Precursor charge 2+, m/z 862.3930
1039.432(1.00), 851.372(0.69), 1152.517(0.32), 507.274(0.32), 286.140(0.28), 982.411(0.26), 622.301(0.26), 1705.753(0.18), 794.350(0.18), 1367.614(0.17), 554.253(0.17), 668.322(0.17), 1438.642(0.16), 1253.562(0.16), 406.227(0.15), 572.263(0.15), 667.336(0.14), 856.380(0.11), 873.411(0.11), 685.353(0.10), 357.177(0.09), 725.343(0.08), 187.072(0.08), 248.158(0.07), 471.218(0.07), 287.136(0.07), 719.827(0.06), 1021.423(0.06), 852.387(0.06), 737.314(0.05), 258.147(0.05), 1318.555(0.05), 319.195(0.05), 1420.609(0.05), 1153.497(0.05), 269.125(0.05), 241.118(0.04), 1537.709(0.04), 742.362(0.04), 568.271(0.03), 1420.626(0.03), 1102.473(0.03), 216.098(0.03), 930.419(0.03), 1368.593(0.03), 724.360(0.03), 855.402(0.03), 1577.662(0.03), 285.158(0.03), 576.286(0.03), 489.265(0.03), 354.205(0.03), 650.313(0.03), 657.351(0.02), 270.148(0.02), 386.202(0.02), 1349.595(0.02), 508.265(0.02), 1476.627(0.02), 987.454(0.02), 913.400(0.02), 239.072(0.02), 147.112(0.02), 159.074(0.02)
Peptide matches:
  DAVANTLGMGGDN[Deamidated]TSATK (99%)
Theoretical neutral mass: 1722.7730 Da | Intensity explained: 90% | Bond coverage: 16 of 17 | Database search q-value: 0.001 | Measured neutral mass: 1722.771 Da | Residues the ladder does not order: D1-A2
Interpreted peaks:
147.11: y1
159.07: a2
187.07: b2
216.10: int NT
248.16: y2
258.15: a3
269.13: int ANT-H2O
286.14: b3
287.14: int ANT
319.20: y3
357.18: b4
386.20: int VANT
406.23: y4
471.22: b5
489.27: y5-H2O
507.27: y5
554.25: b6-H2O
572.26: b6
622.30: y6
657.35: a7
667.34: b7-H2O
668.32: b7-NH3
685.35: b7
719.83: y15++
724.36: b8-H2O
725.34: b8-NH3
742.36: b8
794.35: y8
851.37: y9
855.40: b9-H2O
856.38: b9-NH3
873.41: b9
913.40: b10-NH3
930.42: b10
982.41: y10
987.45: b11
1021.42: y11-H2O
1039.43: y11
1102.47: b12
1152.52: y12
1253.56: y13
1318.56: b14
1349.60: y14-H2O
1367.61: y14
1420.63: y15-H2O
1438.64: y15
1476.63: b16
1537.71: y16
1577.66: b17

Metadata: Sample conditions: organism: Hordeum vulgare; material: seed embryo; extract: phosphopeptide enrichment (HAMMOC). Protease: trypsin. Mass spectrometer: TripleTOF 5600.